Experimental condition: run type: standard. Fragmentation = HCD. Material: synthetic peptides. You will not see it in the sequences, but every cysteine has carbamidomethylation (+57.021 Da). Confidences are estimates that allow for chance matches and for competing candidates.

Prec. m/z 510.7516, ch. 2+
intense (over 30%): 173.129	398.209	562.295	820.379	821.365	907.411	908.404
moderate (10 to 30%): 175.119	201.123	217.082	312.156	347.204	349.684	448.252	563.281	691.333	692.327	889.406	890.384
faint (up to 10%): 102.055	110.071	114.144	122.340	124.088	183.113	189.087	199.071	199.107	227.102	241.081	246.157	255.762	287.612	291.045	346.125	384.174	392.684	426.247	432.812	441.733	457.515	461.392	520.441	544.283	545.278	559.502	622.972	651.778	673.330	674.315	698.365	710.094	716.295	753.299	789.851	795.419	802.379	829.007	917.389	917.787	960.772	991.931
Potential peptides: {"ISEENTTAR": "99%"}
PTMs: none | Monoisotopic mass: 1019.4884 Da | Precursor error: +0.3 ppm | Matched intensity: 56% | Bonds covered: 8 of 8 | Neutral mass: 1019.489 Da
Annotation:
- y1, 175.12
- y2, 246.16
- y3, 347.20
- y4, 448.25
- y5, 562.30
- y6, 691.33
- y7, 820.38
- y8, 907.41
- b2, 201.12
- y5-H2O, 544.28
- y6-H2O, 673.33
- y6-NH3, 674.32
- y7-H2O, 802.38
- y8-H2O, 889.41
- y8-NH3, 890.38
- b2-H2O, 183.11
- b3-H2O, 312.16
- a2, 173.13
- SE-CO internal, 189.09
- SE-H2O internal, 199.07
- SE internal, 217.08
- SEE internal, 346.13
- Imm-E, 102.06